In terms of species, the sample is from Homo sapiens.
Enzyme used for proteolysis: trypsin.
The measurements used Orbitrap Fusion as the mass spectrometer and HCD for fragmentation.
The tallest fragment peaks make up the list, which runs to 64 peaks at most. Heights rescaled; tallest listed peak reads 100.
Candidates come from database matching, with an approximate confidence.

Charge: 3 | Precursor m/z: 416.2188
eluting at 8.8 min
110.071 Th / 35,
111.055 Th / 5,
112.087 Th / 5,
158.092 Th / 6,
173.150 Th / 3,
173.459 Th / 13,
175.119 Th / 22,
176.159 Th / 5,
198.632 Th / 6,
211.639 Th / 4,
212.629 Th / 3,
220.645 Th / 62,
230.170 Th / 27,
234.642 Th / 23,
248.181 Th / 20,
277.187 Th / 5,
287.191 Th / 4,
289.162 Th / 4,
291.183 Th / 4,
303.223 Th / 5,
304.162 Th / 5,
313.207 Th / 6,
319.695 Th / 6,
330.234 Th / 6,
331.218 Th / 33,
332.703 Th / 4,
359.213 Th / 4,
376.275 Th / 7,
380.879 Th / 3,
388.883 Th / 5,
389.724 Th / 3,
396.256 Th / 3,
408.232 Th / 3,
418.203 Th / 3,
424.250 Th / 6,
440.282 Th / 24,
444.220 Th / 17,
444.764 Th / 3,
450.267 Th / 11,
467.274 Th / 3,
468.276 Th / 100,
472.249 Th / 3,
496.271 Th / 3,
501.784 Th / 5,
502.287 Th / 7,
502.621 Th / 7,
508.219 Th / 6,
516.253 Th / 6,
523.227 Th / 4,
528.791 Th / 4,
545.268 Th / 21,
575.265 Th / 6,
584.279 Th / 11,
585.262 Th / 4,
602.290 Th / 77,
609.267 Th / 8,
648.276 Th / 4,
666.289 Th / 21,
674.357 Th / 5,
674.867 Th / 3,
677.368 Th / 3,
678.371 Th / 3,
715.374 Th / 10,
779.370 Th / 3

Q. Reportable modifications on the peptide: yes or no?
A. Yes. Modification list: a TMT 6/10/11-plex tag on the N-terminus and oxidation on M7.

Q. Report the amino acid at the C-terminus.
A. Arginine, written R.

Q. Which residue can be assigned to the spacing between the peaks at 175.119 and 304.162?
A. The gap amounts to 129.043; the matching residue is glutamate (E) at residue mass 129.043.

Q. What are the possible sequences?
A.
#1 [+229.1629]-THLGTGM[+15.9949]ER - 99%

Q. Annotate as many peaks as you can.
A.
y1: 175.119
y2: 304.162
y4: 508.219
y5: 609.267
y6: 666.289
y7: 779.370
b1: 331.218
b2: 468.276
b2++: 234.642
b3++: 291.183
b4++: 319.695
b7++: 472.249
y1-NH3: 158.092
y4-CH4SO: 444.220
y5-CH4SO: 545.268
y6-CH4SO: 602.290
y6-H2O: 648.276
y7-CH4SO: 715.374
b2-H2O: 450.267
b6-H2O++: 389.724
a1: 303.223
a2: 440.282
immonium H: 110.071
immonium R-NH3: 112.087
intact tag: 230.170

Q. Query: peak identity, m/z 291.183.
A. The peak at m/z 291.183 belongs to b3++, i.e. the first 3 residues (THL), charge 2+.

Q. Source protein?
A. Focal adhesion kinase 1 (PTK2, Q05397), residues 20 to 28.